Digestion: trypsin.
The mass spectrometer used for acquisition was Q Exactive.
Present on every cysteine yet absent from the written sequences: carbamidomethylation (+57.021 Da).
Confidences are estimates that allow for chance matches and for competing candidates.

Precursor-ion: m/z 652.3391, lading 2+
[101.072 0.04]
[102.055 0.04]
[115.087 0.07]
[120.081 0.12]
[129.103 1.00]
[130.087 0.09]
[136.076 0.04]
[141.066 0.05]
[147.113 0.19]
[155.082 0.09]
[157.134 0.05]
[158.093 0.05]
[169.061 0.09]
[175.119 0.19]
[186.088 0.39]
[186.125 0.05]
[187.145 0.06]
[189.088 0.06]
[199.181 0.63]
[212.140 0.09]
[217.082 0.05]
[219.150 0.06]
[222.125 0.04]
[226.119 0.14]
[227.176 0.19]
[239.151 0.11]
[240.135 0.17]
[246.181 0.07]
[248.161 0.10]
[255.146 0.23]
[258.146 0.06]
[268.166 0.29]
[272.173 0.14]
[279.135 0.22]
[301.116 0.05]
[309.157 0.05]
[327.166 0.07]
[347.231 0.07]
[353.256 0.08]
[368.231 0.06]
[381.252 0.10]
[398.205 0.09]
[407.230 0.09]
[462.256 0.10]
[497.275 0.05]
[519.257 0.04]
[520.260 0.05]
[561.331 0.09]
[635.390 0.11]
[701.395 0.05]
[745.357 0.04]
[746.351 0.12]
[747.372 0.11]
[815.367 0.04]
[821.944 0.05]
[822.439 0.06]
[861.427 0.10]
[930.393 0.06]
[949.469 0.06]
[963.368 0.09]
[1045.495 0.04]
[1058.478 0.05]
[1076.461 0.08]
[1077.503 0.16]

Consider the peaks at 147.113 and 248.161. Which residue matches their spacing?
Gap 101.048: threonine (T), residue mass 101.048.

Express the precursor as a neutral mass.
1302.664 Da; that is (m/z − 1.00728) times 2.

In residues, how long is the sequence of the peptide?
Residue count: 12.

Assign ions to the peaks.
m/z 147.113: y1
m/z 248.161: y2
m/z 347.231: y3
m/z 462.256: y4
m/z 561.331: y5
m/z 861.427: y8
m/z 1077.503: y10
m/z 227.176: b2
m/z 129.103: y1-H2O
m/z 130.087: y1-NH3
m/z 199.181: a2
m/z 301.116: int ENG
m/z 102.055: imm E

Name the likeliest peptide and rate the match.
LLSENGEVDVTK, confident

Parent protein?
Chaperone dnaK (NCU09485, Q7SBZ8), residues 556 to 567.